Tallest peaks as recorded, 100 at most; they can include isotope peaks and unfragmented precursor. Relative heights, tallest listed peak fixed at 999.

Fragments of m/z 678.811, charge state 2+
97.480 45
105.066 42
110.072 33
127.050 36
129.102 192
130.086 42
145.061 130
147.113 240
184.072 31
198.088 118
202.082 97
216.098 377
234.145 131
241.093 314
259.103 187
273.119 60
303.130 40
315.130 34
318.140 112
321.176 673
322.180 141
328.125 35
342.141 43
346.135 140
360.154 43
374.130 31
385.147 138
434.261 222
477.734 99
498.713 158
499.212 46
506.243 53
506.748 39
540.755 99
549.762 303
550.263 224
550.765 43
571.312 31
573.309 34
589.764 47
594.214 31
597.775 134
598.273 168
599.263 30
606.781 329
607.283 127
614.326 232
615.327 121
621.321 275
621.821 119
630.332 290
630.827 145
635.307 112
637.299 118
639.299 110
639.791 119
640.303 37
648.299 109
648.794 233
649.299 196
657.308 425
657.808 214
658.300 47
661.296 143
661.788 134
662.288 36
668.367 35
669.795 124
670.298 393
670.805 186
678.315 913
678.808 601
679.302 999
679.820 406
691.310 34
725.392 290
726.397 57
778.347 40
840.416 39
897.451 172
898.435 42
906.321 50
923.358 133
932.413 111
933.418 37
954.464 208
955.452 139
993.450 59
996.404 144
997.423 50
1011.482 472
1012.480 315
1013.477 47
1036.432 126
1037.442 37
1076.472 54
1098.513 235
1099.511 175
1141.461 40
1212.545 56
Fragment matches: 147.113 = y(1) +K | 234.145 = y(2) +S | 321.176 = y(3) +S | 434.261 = y(4) +I | 571.312 = y(5) +H | 668.367 = y(6) +P | 725.392 = y(7) +G | 840.416 = y(8) +D | 897.451 = y(9) +G | 954.464 = y(10) +G | 477.734 = y(10)++ | 1011.482 = y(11) +G | 506.243 = y(11)++ | 1098.513 = y(12) +S | 549.762 = y(12)++ | 1212.545 = y(13) +N | 606.781 = y(13)++ | 145.061 = b(1) +(carb)-T | 259.103 = b(2) +N | 346.135 = b(3) +S | 923.358 = b(10) | 1036.432 = b(11) +I | 129.102 = y(1)-H2O | 130.086 = y(1)-NH3 | 540.755 = y(12)-H2O++ | 597.775 = y(13)-H2O++ | 598.273 = y(13)-NH3++ | 241.093 = b(2)-H2O | 328.125 = b(3)-H2O | 385.147 = b(4)-H2O | 906.321 = b(10)-NH3 | 318.140 = a(3) | 669.795 = precursor-H2O++ | 670.298 = precursor-NH3++ | 678.808 = precursor++ | 184.072 = int NS-H2O | 202.082 = int NS | 110.072 = immonium H | 322.180 = y(3) isotope | 506.748 = y(11)++ isotope | 550.263 = y(12)++ isotope | 550.765 = y(12)++ 2nd isotope | 607.283 = y(13)++ isotope | 670.805 = precursor-NH3++ isotope | 726.397 = y(7) isotope | 1012.480 = y(11) isotope | 1013.477 = y(11) 2nd isotope | 1037.442 = b(11) isotope | 1099.511 = y(12) isotope
Sequence: (carb)-TNSGGGDGPHISSK [0.99]
Share of listed intensity explained: 52%
Bonds covered: 13 of 13
Source protein: RNA-binding protein 33 (RBM33, Q96EV2)
Position in protein: 971-984
Order not fixed by the main ion series: none

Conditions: The origin of the sample is Homo sapiens. The protease used was trypsin. Which fragmentation method? HCD.